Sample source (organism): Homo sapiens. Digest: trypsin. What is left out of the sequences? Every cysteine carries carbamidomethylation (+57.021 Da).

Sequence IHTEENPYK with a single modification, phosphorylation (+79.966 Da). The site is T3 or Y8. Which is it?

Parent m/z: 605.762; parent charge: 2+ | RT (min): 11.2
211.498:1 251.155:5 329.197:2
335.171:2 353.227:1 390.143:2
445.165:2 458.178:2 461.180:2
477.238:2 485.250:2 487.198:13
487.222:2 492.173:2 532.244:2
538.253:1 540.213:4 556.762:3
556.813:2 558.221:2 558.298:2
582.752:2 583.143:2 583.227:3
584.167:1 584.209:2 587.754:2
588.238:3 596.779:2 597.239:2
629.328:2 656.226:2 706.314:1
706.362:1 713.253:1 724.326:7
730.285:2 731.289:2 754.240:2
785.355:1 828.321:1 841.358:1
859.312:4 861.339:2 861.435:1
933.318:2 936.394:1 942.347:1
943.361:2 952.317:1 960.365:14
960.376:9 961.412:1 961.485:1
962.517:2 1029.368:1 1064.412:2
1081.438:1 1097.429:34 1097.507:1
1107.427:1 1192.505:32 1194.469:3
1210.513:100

The modification resides on Y8; written in full, IHTEENPY(ph)K. When tested against y3 at 487.198, b6 at 724.326 and y6 at 859.312, the placement at Y8 holds and the placement at T3 does not.

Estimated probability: 0.99
Annotated peaks: y2 390.143, y3 487.198, y5 730.285, y6 859.312, y7 960.376, y8 1097.429, b6 724.326, b8 1064.412, y4-H2O 583.227, y4-NH3 584.209, y5-NH3 713.253, y7-H2O 942.347, y7-NH3 943.361, y8-H2O++ 540.213, b6-H2O 706.314, p-NH3++ 597.239, p 1210.513